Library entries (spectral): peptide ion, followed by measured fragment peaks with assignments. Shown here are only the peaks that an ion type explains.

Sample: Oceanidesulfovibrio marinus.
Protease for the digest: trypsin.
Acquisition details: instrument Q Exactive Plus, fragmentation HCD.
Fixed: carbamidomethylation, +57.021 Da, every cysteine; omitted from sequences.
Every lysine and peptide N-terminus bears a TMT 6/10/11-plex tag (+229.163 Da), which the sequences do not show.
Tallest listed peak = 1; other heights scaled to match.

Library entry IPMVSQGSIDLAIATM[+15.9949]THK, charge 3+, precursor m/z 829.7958
110.07 0.07 [immonium H]; 216.10 0.07 [int. SQ]; 229.12 0.07 [int. ID]; 230.17 0.49 [cleaved tag]; 257.17 0.09 [y2^2]; 307.69 0.06 [y3^2]
315.26 0.28 [a1]; 343.25 1.00 [b1]; 373.17 0.14 [int. GSID]; 376.28 0.55 [y1]; 381.21 0.07 [y4^2]; 431.74 0.17 [y5^2]
435.25 0.07 [y6-CH4SO^2]; 467.25 0.17 [y6^2]; 513.33 0.30 [y2]; 515.28 0.16 [y7-NH3^2]; 523.80 0.09 [y7^2]; 559.31 0.08 [y8^2]
571.35 0.13 [b3]; 614.38 0.28 [y3]; 615.86 0.06 [y9^2]; 670.42 0.40 [b4]; 697.42 0.12 [y4-CH4SO]; 721.40 0.13 [y11-NH3^2]
757.45 0.14 [b5]; 761.42 0.11 [y4]; 798.47 0.18 [y5-CH4SO]; 808.46 0.33 [p-CH4SO^3]; 823.80 0.07 [p-H2O^3]; 862.46 0.20 [y5]
869.50 0.26 [y6-CH4SO]; 885.51 0.15 [b6]; 933.50 0.30 [y6]; 982.59 0.13 [y7-CH4SO]; 1011.55 0.08 [b8-H2O]; 1029.56 0.10 [b8]
1041.07 0.09 [y18-CH4SO^2]; 1046.59 0.13 [y7]; 1053.63 0.09 [y8-CH4SO]; 1073.06 0.11 [y18^2]; 1117.62 0.09 [y8]; 1257.67 0.21 [b10]
1370.75 0.06 [b11]; 1441.79 0.12 [b12]
Estimated confidence: near certain, 99%

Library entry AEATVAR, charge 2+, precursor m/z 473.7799
102.06 0.08 [immonium E]; 112.09 0.08 [immonium R-NH3]; 157.11 0.03 [y1-H2O]; 158.09 0.18 [y1-NH3]; 175.12 1.00 [y1]; 229.13 0.07 [y2-NH3]
230.17 0.43 [cleaved tag]; 273.21 0.07 [a1]; 301.21 0.05 [b1]; 428.26 0.10 [y4-H2O]; 430.25 0.04 [b2]; 517.31 0.04 [y5]
602.33 0.13 [b4]; 646.35 0.03 [y6]; 683.39 0.03 [b5-H2O]; 701.40 0.10 [b5]; 772.45 0.07 [b6]
Estimated confidence: very likely, 95%

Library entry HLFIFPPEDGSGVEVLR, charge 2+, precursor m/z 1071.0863
175.12 0.26 [y1]; 230.17 0.56 [cleaved tag]; 339.23 0.14 [a1]; 367.23 0.96 [b1]; 387.27 0.12 [y3]; 452.32 0.08 [a2]
480.31 0.80 [b2]; 599.39 0.08 [a3]; 627.38 0.81 [b3]; 627.82 0.04 [y12^2]; 712.47 0.13 [a4]; 740.47 0.89 [b4]
816.46 0.78 [y8]; 859.54 0.13 [a5]; 877.95 0.04 [b14^2]; 887.53 0.99 [b5]; 931.49 0.09 [y9]; 1062.08 0.08 [p-H2O^2]
1157.58 0.12 [y11]; 1236.62 0.04 [y12-H2O]; 1254.63 1.00 [y12]; 1325.71 0.17 [b9]; 1401.70 0.45 [y13]; 1514.78 0.23 [y14]
1661.85 0.30 [y15]; 1774.94 0.21 [y16]; 1967.04 0.04 [b16]
Estimated confidence: near certain, 99%

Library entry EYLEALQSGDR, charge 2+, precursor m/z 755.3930
101.07 0.04 [immonium Q]; 112.09 0.06 [immonium R-NH3]; 136.08 0.05 [immonium Y]; 157.11 0.04 [y1-H2O]; 158.09 0.11 [y1-NH3]; 175.12 1.00 [y1]
230.17 0.52 [cleaved tag]; 273.12 0.06 [y2-NH3]; 330.14 0.06 [y3-NH3]; 331.22 0.18 [a1]; 347.17 0.04 [y3]; 359.21 0.47 [b1]
417.17 0.10 [y4-NH3]; 434.20 0.06 [y4]; 494.28 0.05 [a2]; 522.28 0.21 [b2]; 545.23 0.04 [y5-NH3]; 562.26 0.04 [y5]
635.36 0.15 [b3]; 675.34 0.05 [y6]; 746.38 0.35 [y7]; 764.40 0.26 [b4]; 835.44 0.24 [b5]; 875.42 0.10 [y8]
948.52 0.18 [b6]; 988.50 0.11 [y9]; 1076.58 0.09 [b7]; 1151.57 0.17 [y10]; 1335.66 0.14 [b10]
Estimated confidence: near certain, 99%